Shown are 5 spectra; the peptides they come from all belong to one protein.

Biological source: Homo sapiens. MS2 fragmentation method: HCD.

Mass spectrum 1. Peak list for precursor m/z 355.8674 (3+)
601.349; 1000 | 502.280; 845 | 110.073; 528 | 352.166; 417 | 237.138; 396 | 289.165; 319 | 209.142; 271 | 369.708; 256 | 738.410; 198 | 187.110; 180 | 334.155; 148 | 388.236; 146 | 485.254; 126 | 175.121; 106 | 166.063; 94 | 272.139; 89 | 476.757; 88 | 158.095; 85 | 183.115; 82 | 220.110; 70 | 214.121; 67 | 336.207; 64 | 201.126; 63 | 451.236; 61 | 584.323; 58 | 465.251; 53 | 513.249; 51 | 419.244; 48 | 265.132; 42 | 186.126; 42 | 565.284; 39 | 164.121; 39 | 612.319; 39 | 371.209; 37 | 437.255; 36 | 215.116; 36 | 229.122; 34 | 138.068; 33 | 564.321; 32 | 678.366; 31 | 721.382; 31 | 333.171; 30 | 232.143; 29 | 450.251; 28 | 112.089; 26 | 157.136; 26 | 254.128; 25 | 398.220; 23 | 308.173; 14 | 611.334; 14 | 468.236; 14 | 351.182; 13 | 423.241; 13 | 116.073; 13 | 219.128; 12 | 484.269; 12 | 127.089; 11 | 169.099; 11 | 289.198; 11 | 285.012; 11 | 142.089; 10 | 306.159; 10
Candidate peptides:
- LDVHVNVGGR (confidence 0.99)
Assigned peaks: 175.121 [y1]; 232.143 [y2]; 289.165 [y3]; 388.236 [y4]; 502.280 [y5]; 601.349 [y6]; 738.410 [y7]; 369.708 [y7^2]; 419.244 [y8^2]; 476.757 [y9^2]; 229.122 [b2]; 465.251 [b4]; 564.321 [b5]; 678.366 [b6]; 158.095 [y1-NH3]; 215.116 [y2-NH3]; 272.139 [y3-NH3]; 371.209 [y4-NH3]; 485.254 [y5-NH3]; 584.323 [y6-NH3]; 721.382 [y7-NH3]; 201.126 [a2]; 437.255 [a4]; 186.126 [internal VN-CO]; 209.142 [internal VH-CO]; 214.121 [internal VN]; 237.138 [internal VH]; 336.207 [internal VHV]; 351.182 [internal HVN]; 352.166 [internal DVH]; 450.251 [internal VHVN]; 451.236 [internal DVHV]; 110.073 [imm. H]; 112.089 [imm. R-NH3]

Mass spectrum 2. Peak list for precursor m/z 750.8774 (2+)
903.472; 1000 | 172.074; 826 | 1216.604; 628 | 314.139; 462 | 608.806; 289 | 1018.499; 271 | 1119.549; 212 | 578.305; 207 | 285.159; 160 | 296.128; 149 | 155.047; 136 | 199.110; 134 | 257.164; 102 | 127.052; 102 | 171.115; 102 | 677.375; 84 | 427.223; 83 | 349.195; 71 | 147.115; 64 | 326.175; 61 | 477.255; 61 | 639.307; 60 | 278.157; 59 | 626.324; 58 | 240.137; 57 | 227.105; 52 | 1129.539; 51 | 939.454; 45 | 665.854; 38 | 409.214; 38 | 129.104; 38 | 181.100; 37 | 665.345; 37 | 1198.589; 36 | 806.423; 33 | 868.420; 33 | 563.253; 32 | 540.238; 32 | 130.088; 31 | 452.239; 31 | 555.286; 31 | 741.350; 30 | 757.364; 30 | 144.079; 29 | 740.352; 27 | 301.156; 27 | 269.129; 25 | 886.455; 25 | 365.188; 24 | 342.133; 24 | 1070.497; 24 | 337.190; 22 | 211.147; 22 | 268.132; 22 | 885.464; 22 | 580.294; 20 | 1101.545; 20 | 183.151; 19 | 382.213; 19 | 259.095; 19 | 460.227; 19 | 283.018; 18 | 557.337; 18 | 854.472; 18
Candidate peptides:
- GNLPTDPEVTQAMK (confidence 0.99)
Assigned peaks: 147.115 [y1]; 278.157 [y2]; 349.195 [y3]; 477.255 [y4]; 578.305 [y5]; 677.375 [y6]; 806.423 [y7]; 903.472 [y8]; 452.239 [y8^2]; 1018.499 [y9]; 1119.549 [y10]; 1216.604 [y11]; 608.806 [y11^2]; 665.345 [y12^2]; 172.074 [b2]; 285.159 [b3]; 382.213 [b4]; 129.104 [y1-H2O]; 130.088 [y1-NH3]; 460.227 [y4-NH3]; 885.464 [y8-H2O]; 1101.545 [y10-H2O]; 1198.589 [y11-H2O]; 155.047 [b2-NH3]; 268.132 [b3-NH3]; 365.188 [b4-NH3]; 144.079 [a2]; 257.164 [a3]; 171.115 [internal PT-CO]; 181.100 [internal PT-H2O]; 183.151 [internal LP-CO]; 199.110 [internal PT]; 211.147 [internal LP]; 227.105 [internal PE]; 296.128 [internal PTD-H2O]; 301.156 [internal TQA]; 314.139 [internal PTD]; 326.175 [internal PEV]; 342.133 [internal DPE]; 427.223 [internal LPTD]; 540.238 [internal PTDPE]; 555.286 [internal PEVTQ]; 626.324 [internal PEVTQA]; 639.307 [internal PTDPEV]

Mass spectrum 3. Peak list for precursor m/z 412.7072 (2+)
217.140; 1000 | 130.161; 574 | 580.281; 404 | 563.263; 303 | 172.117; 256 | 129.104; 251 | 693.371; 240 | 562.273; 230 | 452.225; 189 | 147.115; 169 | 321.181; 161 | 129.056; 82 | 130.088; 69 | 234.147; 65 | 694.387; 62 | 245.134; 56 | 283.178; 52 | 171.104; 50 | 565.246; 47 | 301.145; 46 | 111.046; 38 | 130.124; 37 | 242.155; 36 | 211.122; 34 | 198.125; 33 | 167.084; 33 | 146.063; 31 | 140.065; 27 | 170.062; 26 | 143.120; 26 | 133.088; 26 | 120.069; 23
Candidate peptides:
- MIQMSSK (confidence 0.99)
Assigned peaks: 147.115 [y1]; 234.147 [y2]; 321.181 [y3]; 452.225 [y4]; 580.281 [y5]; 693.371 [y6]; 245.134 [b2]; 129.104 [y1-H2O]; 130.088 [y1-NH3]; 562.273 [y5-H2O]; 563.263 [y5-NH3]; 217.140 [a2]; 242.155 [internal IQ]

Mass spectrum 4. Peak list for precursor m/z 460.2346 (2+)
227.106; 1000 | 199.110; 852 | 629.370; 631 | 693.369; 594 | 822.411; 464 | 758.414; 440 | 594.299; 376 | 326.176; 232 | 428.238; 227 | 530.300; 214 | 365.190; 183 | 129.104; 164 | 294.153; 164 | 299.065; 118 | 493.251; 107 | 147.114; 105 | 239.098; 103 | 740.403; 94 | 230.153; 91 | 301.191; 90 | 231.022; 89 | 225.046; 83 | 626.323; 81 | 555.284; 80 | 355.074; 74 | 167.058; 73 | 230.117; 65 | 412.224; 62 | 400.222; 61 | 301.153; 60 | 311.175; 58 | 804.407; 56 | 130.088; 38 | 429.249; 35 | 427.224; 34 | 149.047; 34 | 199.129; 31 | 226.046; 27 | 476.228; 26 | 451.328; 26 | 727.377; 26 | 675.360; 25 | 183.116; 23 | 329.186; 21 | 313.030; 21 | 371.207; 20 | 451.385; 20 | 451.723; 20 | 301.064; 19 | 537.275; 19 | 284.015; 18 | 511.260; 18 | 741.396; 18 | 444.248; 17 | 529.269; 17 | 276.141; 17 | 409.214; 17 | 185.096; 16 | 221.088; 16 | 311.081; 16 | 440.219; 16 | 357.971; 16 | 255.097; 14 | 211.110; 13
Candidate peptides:
- PEVTQAM[Oxidation]K (confidence 0.99)
Assigned peaks: 147.114 [y1]; 294.153 [y2]; 365.190 [y3]; 493.251 [y4]; 594.299 [y5]; 693.369 [y6]; 822.411 [y7]; 227.106 [b2]; 326.176 [b3]; 427.224 [b4]; 555.284 [b5]; 626.323 [b6]; 129.104 [y1-H2O]; 130.088 [y1-NH3]; 230.153 [y2-CH4SO]; 276.141 [y2-H2O]; 301.191 [y3-CH4SO]; 429.249 [y4-CH4SO]; 476.228 [y4-NH3]; 530.300 [y5-CH4SO]; 629.370 [y6-CH4SO]; 675.360 [y6-H2O]; 758.414 [y7-CH4SO]; 804.407 [y7-H2O]; 409.214 [b4-H2O]; 537.275 [b5-H2O]; 199.110 [a2]; 428.238 [precursor-CH4SO^2]; 451.723 [precursor-NH3^2]; 230.117 [internal TQ]; 301.153 [internal TQA]; 311.175 [internal VTQ-H2O]; 329.186 [internal VTQ]; 400.222 [internal VTQA]

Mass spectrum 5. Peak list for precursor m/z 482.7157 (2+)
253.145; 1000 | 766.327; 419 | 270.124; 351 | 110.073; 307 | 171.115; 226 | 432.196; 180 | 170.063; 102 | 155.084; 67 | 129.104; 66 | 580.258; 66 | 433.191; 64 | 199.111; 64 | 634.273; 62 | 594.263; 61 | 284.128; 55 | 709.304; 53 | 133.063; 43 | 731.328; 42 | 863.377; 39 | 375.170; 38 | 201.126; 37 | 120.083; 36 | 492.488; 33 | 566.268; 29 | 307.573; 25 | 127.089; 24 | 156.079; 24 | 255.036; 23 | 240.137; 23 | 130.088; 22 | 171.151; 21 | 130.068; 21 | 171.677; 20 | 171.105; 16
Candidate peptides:
- TPGEFYHN (confidence 0.99)
Assigned peaks: 133.063 [y1]; 270.124 [y2]; 433.191 [y3]; 580.258 [y4]; 709.304 [y5]; 766.327 [y6]; 863.377 [y7]; 432.196 [y7^2]; 199.111 [b2]; 171.115 [a2]; 127.089 [internal PG-CO]; 155.084 [internal PG]; 284.128 [internal PGE]; 594.263 [internal PGEFY]; 731.328 [internal PGEFYH]; 110.073 [imm. H]; 120.083 [imm. F]

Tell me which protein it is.
Tyrosine aminotransferase (TAT, P17735).

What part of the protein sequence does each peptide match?
MIQMSSK (5-11), LDVHVNVGGR (18-27), GNLPTDPEVTQAMK (85-98), PEVTQAMK (91-98), TPGEFYHN (334-341).

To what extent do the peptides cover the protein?
39 of the 454 residues, or 9%.